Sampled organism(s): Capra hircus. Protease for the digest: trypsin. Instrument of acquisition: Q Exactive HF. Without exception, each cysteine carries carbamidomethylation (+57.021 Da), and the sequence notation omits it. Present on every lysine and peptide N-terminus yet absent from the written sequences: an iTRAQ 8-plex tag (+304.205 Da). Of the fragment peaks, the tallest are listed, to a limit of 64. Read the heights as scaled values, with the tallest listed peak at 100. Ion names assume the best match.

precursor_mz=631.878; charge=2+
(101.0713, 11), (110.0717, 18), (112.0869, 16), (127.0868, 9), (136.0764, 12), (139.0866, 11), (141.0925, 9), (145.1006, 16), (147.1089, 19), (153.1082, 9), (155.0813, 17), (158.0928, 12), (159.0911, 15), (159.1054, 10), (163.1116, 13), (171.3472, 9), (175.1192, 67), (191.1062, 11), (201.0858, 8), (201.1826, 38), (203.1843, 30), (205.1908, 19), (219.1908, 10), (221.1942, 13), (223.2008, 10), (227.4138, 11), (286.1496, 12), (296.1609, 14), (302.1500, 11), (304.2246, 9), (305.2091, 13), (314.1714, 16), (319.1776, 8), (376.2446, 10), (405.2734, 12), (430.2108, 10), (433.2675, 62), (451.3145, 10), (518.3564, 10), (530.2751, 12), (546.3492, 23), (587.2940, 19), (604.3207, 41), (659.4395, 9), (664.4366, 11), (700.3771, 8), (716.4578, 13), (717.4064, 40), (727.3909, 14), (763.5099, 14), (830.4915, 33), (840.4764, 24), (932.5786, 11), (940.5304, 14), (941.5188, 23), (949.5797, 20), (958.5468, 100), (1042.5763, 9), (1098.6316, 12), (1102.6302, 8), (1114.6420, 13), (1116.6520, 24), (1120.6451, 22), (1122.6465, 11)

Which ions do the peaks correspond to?
175.1192 y1 +R | 604.3207 y5 | 717.4064 y6 +I | 830.4915 y7 +I | 433.2675 b1 +Q | 546.3492 b2 +I | 659.4395 b3 +I | 716.4578 b4 +G | 158.0928 y1-NH3 | 286.1496 y2-NH3 | 530.2751 y4-NH3 | 587.2940 y5-NH3 | 700.3771 y6-NH3 | 405.2734 a1 | 518.3564 a2 | 302.1500 GPF internal | 430.2108 GPFQ internal | 101.0713 imm. Q | 112.0869 imm. R-NH3

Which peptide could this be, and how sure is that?
* QIIGPFQR (probable)

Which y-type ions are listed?
y1, y5, y6 and y7.

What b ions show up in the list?
b1, b2, b3 and b4.